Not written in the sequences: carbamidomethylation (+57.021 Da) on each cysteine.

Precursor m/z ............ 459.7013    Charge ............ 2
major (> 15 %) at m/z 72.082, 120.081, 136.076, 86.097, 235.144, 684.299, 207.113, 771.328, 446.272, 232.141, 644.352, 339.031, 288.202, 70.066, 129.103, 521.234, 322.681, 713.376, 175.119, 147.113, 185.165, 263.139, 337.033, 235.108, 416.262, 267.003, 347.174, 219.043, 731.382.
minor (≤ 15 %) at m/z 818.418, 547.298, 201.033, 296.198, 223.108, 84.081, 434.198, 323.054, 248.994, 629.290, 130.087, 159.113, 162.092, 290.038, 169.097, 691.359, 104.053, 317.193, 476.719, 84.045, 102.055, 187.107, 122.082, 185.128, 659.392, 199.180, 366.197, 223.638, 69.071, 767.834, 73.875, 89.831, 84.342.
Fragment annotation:
y1+ 175.119
y2+ 232.141
y3+ 347.174
y4+ 434.198
y5+ 521.234
y6+ 684.299
y7+ 771.328
b2+ 235.108
a2+ 207.113
F immonium 120.081
Y immonium 136.076
Proposed peptide: FSYSSDGR (99%)
Chemical formula: C39H55N11O15; Bond coverage: 7 of 7; Observed mass: 917.388 Da

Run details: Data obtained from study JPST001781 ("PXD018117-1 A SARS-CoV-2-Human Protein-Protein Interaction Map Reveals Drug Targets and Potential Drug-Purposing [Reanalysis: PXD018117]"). The protease here was trypsin. MS/MS acquired on Q Exactive Plus.